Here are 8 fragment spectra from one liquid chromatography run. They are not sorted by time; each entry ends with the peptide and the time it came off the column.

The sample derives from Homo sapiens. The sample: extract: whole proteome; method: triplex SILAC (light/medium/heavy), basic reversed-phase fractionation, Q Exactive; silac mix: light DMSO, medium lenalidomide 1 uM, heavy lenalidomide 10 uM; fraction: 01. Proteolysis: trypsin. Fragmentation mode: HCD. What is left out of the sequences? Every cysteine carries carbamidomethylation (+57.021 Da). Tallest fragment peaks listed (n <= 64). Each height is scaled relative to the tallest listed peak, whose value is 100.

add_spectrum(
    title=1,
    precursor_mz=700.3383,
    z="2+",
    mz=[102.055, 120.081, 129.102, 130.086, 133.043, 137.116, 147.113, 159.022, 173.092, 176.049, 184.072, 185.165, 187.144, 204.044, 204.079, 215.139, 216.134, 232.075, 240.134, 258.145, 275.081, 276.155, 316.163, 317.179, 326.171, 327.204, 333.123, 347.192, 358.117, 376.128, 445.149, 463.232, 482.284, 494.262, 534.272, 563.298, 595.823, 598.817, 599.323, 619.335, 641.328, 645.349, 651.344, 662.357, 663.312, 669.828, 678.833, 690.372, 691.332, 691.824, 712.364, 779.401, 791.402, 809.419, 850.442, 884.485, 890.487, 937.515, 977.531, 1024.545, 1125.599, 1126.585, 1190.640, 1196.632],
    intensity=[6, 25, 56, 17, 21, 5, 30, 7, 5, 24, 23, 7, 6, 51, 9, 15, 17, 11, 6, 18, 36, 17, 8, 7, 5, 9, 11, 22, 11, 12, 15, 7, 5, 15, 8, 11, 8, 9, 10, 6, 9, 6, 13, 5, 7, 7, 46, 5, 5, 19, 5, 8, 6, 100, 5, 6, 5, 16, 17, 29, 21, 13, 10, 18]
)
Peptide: [+43.0058]-CATSKPAFFAEK 99%
Peak assignments:
102.055  immonium E
120.081  immonium F
129.102  y(1)-H2O
130.086  y(1)-NH3
133.043  immonium C(cam)
147.113  y(1)
173.092  int AT
176.049  a(1)
204.044  b(1)
216.134  int SK
258.145  y(2)-H2O
275.081  b(2)
276.155  y(2)
316.163  int PAF
317.179  int TSK
347.192  y(3)
358.117  b(3)-H2O
376.128  b(3)
445.149  b(4)-H2O
463.232  int PAFF
494.262  y(4)
534.272  int PAFFA
563.298  y(10)²⁺
598.817  y(11)²⁺
599.323  y(11)²⁺ M+1
641.328  y(5)
663.312  int PAFFAE
691.332  parent-H2O²⁺
691.824  parent-NH3²⁺
712.364  y(6)
791.402  y(7)-H2O
809.419  y(7)
937.515  y(8)
1024.545  y(9)
1125.599  y(10)
1196.632  y(11)
Retention time: 43.8 min

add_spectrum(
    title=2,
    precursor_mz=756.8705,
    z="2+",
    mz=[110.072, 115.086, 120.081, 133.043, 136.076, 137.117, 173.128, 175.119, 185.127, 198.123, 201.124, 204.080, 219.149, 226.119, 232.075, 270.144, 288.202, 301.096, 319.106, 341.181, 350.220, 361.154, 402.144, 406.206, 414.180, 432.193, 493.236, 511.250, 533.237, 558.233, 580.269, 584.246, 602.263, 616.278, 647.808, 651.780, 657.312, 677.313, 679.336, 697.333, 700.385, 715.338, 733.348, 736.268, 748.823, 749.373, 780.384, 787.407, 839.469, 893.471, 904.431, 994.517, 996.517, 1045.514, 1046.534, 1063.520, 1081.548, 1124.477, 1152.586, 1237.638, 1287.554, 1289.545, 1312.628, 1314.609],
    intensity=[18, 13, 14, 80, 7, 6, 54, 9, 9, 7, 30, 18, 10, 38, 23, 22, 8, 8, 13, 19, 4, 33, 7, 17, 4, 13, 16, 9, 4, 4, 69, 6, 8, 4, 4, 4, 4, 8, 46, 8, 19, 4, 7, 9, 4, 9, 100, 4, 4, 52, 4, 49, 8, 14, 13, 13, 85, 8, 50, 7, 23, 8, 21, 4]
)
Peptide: SLCASTLTVSSGSSR 99%
Peak assignments:
133.043  immonium C(cam)
173.128  a(2)
175.119  y(1)
201.124  b(2)
204.080  int CA-CO
232.075  int CA
301.096  int CAS-H2O
319.106  int CAS
361.154  b(3)
406.206  y(4)
414.180  b(4)-H2O
432.193  b(4)
493.236  y(5)
580.269  y(6)
602.263  b(6)-H2O
647.808  y(13)-H2O²⁺
679.336  y(7)
715.338  b(7)-H2O
733.348  b(7)
780.384  y(8)
893.471  y(9)
994.517  y(10)
1081.548  y(11)
1152.586  y(12)
1312.628  y(13)
Retention time: 39.0 min

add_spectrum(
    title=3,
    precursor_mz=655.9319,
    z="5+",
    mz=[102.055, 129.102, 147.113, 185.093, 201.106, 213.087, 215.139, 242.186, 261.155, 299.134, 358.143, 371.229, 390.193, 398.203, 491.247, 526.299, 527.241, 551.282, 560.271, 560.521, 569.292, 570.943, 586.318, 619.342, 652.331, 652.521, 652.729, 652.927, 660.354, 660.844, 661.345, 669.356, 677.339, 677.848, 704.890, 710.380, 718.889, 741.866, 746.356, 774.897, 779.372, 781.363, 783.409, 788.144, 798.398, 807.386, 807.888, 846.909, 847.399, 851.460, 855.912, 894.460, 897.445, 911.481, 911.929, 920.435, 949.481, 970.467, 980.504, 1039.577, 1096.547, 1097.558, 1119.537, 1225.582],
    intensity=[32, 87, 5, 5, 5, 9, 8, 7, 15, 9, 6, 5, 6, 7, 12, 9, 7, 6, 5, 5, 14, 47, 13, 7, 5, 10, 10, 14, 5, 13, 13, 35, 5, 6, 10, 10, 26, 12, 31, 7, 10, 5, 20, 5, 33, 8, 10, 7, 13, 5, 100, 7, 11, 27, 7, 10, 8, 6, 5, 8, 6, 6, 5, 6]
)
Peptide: KLETNPDIKPSNVEPMEKEFGLCKTENK 99%
Peak assignments:
102.055  immonium E
129.102  y(1)-H2O
147.113  y(1)
185.093  int PS
213.087  int PD
242.186  b(2)
261.155  y(2)
299.134  int PSN
358.143  int EPM
371.229  b(3)
398.203  int PSNV
491.247  y(4)
569.292  b(5)-NH3
570.943  y(14)³⁺
586.318  b(5)
619.342  y(5)
652.331  parent-H2O⁵⁺
652.521  parent-NH3⁵⁺
660.354  b(12)-H2O²⁺
660.844  b(12)-NH3²⁺
661.345  b(12)-NH3²⁺ M+1
669.356  b(12)²⁺
677.339  y(11)²⁺
710.380  b(13)-NH3²⁺
718.889  b(13)²⁺
741.866  y(12)²⁺
746.356  y(19)³⁺
774.897  b(14)-NH3²⁺
779.372  y(6)
783.409  b(14)²⁺
798.398  b(7)
807.386  y(13)²⁺
807.888  y(13)²⁺ M+1
846.909  y(14)-H2O²⁺
847.399  y(14)-NH3²⁺
855.912  y(14)²⁺
894.460  b(8)-NH3
911.481  b(8)
920.435  y(15)²⁺
949.481  y(8)
1039.577  b(9)
1096.547  y(9)
1097.558  y(9) M+1
1225.582  y(10)
Retention time: 51.8 min

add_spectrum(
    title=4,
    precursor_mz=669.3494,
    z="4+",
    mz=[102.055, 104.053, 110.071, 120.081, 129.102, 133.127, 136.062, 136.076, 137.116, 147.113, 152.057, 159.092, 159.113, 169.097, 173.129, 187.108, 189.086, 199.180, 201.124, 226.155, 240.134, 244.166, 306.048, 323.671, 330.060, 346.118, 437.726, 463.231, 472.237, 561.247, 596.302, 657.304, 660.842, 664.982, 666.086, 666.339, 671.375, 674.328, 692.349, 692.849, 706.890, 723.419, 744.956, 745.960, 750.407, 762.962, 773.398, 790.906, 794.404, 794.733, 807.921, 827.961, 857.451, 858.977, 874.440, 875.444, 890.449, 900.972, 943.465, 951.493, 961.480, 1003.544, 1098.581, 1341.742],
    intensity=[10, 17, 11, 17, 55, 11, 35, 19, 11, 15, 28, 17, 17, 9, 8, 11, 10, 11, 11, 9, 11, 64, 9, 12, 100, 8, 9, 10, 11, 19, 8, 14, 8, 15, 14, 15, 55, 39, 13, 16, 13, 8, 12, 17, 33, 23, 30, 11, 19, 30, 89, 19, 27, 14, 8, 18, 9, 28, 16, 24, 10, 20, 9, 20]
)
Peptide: SKCNALVTSVDSAPAAVKSESQSLPK 99%
Peak assignments:
102.055  immonium E
129.102  y(1)-H2O
147.113  y(1)
159.113  int SV-CO
169.097  int AP
173.129  int VT-CO
187.108  int SV
189.086  int TS
201.124  int VT
226.155  y(2)-H2O
240.134  int APA
244.166  y(2)
346.118  int CNA
437.726  b(8)²⁺
472.237  b(9)-H2O²⁺
561.247  b(5)
657.304  b(6)-NH3
671.375  y(13)²⁺
674.328  b(6)
706.890  y(14)²⁺
750.407  y(15)²⁺
773.398  b(7)
807.921  y(16)²⁺
857.451  y(17)²⁺
874.440  b(8)
875.444  y(8)
900.972  y(18)²⁺
943.465  b(9)-H2O
951.493  y(19)²⁺
961.480  b(9)
1003.544  y(9)
1341.742  y(13)
Retention time: 52.8 min

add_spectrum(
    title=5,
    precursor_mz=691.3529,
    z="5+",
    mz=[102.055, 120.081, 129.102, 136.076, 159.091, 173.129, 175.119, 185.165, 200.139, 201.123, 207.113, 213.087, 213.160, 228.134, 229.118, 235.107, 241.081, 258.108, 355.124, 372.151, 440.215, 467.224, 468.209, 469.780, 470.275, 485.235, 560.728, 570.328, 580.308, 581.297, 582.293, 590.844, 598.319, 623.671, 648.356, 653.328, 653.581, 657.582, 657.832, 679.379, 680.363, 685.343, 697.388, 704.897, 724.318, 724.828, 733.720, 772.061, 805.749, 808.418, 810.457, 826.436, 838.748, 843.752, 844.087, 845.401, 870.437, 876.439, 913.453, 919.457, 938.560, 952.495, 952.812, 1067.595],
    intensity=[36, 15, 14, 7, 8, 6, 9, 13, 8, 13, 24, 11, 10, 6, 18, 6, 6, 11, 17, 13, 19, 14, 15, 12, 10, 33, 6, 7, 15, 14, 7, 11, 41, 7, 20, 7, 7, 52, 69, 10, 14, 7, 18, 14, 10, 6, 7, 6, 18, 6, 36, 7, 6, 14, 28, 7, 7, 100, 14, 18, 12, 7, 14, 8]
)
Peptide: QENILVEPDTDEQRDYVIDLEKGSQHLIR 99%
Peak assignments:
102.055  immonium E
136.076  immonium Y
175.119  y(1)
185.165  int LV-CO
200.139  int NI-CO
201.123  int VE-CO
213.087  int PD
213.160  int LV
228.134  int NI
229.118  int VE
241.081  b(2)-NH3
258.108  b(2)
355.124  b(3)-NH3
372.151  b(3)
467.224  b(4)-H2O
468.209  b(4)-NH3
469.780  y(8)²⁺
485.235  b(4)
570.328  a(5)
580.308  b(5)-H2O
581.297  b(5)-NH3
590.844  y(10)²⁺
598.319  b(5)
648.356  y(11)²⁺
679.379  b(6)-H2O
680.363  b(6)-NH3
697.388  b(6)
704.897  y(12)²⁺
733.720  y(18)³⁺
772.061  y(19)³⁺
805.749  y(20)³⁺
808.418  b(7)-H2O
810.457  y(7)
826.436  b(7)
844.087  y(21)³⁺
876.439  y(22)³⁺
919.457  y(23)³⁺
938.560  y(8)
1067.595  y(9)
Retention time: 72.2 min

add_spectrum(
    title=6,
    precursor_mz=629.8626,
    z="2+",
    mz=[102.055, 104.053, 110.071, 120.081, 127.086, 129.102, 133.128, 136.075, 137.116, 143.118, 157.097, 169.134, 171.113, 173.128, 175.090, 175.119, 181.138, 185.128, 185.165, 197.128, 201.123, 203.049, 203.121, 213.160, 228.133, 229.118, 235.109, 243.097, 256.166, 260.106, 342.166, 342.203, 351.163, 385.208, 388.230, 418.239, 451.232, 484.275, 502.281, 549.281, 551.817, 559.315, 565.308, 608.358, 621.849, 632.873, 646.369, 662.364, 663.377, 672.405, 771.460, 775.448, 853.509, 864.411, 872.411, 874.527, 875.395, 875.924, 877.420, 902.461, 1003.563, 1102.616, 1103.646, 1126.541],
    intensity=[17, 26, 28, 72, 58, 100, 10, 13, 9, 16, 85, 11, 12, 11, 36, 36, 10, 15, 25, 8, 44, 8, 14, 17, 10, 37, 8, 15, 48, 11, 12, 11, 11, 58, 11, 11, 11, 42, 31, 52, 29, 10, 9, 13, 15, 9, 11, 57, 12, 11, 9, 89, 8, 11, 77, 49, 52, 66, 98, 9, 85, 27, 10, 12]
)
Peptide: [+43.0058]-IVEVLLMKDR 99%
Peak assignments:
102.055  immonium E
104.053  immonium M
129.102  a(1)
157.097  b(1)
175.119  y(1)
185.165  int VL-CO
201.123  int VE-CO
213.160  int VL
229.118  int VE
256.166  b(2)
342.203  int EVL
385.208  b(3)
388.230  y(6)²⁺
418.239  y(3)
484.275  b(4)
502.281  y(8)²⁺
549.281  y(4)
551.817  y(9)²⁺
662.364  y(5)
775.448  y(6)
1003.563  y(8)
Retention time: 92.8 min

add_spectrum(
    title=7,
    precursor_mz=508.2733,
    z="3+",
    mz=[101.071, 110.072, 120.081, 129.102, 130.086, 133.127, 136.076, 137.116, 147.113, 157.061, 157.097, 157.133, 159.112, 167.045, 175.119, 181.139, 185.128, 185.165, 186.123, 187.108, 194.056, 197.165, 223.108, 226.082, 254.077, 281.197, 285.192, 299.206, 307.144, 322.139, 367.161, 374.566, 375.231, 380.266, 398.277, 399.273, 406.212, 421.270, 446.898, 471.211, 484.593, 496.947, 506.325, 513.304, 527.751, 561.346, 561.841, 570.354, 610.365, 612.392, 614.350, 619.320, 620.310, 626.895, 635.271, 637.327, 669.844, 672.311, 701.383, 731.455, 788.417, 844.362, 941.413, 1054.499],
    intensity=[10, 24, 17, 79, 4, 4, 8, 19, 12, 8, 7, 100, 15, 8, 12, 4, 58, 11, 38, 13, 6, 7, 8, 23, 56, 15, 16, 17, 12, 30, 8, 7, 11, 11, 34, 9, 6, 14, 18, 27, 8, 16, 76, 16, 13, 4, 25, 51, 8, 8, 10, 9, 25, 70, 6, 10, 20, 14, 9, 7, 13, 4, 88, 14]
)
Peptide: ALVGKLPGDHEVCK 99%
Peak assignments:
110.072  immonium H
129.102  y(1)-H2O
130.086  y(1)-NH3
147.113  y(1)
157.133  a(2)
185.128  b(2)
285.192  int VGK
299.206  int GKL
307.144  y(2)
398.277  int LVGK
406.212  y(3)
446.898  y(12)³⁺
471.211  y(8)²⁺
484.593  y(13)³⁺
527.751  y(9)²⁺
620.310  y(11)²⁺
669.844  y(12)²⁺
672.311  y(5)
844.362  y(7)
941.413  y(8)
1054.499  y(9)
Retention time: 31.3 min

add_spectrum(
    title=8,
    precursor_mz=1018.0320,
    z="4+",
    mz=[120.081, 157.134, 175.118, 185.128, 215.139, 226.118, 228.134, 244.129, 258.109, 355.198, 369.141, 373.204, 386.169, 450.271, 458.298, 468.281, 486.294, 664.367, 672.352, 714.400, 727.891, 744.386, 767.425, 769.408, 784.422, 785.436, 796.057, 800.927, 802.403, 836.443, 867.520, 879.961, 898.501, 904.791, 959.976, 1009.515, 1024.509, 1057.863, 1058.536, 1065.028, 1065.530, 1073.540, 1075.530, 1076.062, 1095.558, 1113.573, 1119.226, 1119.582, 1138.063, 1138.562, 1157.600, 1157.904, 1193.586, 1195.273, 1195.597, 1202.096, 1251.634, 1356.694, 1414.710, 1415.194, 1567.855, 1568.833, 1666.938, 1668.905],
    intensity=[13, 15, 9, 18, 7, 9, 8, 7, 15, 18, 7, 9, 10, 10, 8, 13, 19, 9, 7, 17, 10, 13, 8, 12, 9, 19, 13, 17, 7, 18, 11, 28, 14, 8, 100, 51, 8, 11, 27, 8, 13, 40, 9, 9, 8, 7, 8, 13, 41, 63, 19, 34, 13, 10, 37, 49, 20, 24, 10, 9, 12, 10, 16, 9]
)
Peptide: LASTLLDAITDKDPLVQEQVCSALCSLGEARPVETLR 99%
Peak assignments:
157.134  a(2)
175.118  y(1)
185.128  b(2)
215.139  int TL
228.134  int VQ
244.129  int DK
258.109  int QE
355.198  b(4)-H2O
373.204  b(4)
386.169  int QEQ
458.298  a(5)
468.281  b(5)-H2O
486.294  b(5)
664.367  y(12)²⁺
714.400  b(7)
727.891  b(14)²⁺
744.386  y(13)²⁺
767.425  b(8)-H2O
784.422  b(15)²⁺
785.436  b(8)
800.927  y(14)²⁺
836.443  y(15)²⁺
879.961  y(16)²⁺
904.791  y(24)³⁺
959.976  y(17)²⁺
1009.515  y(18)²⁺
1057.863  y(28)³⁺
1065.028  y(19)-NH3²⁺
1065.530  y(19)-NH3²⁺ M+1
1073.540  y(19)²⁺
1076.062  b(20)²⁺
1095.558  y(29)³⁺
1119.226  b(31)³⁺
1138.063  y(20)²⁺
1138.562  y(20)²⁺ M+1
1157.600  y(31)³⁺
1193.586  y(21)-NH3²⁺
1195.273  y(32)³⁺
1195.597  y(32)³⁺ M+1
1202.096  y(21)²⁺
1251.634  y(22)²⁺
1356.694  y(24)²⁺
1415.194  b(26)²⁺
1567.855  b(15)
1666.938  b(16)
Retention time: 94.9 min